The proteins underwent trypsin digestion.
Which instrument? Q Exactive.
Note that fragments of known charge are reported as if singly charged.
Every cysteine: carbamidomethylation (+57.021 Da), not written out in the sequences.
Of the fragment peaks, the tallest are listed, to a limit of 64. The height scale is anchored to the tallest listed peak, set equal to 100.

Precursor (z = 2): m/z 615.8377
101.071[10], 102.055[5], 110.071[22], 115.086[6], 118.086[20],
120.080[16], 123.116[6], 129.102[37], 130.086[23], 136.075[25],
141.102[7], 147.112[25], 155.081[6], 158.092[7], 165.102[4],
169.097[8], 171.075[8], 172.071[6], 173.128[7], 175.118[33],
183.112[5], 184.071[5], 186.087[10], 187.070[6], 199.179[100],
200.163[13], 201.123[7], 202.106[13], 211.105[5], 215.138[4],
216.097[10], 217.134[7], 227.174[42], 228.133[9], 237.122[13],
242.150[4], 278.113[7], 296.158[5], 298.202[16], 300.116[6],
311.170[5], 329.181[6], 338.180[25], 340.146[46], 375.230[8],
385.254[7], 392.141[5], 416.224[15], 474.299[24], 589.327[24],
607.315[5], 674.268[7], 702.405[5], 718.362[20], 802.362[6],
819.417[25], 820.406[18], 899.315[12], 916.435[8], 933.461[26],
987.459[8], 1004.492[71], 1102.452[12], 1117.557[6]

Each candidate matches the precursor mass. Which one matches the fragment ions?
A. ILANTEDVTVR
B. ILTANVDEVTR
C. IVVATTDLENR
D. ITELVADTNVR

A. Matched b and y ions per candidate: 9 for A, 5 for B, 1 for C and 3 for D.

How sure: 99%
Peak assignments:
102.055  imm E
158.092  y1-NH3
173.128  int. VT-CO
175.118  y1
183.112  int. VT-H2O
186.087  int. AN
199.179  a2
201.123  int. VT
216.097  int. NT
227.174  b2
375.230  y3
474.299  y4
589.327  y5
607.315  precursor-NH3(2+)
718.362  y6
819.417  y7
916.435  y8-NH3
933.461  y8
987.459  y9-NH3
1004.492  y9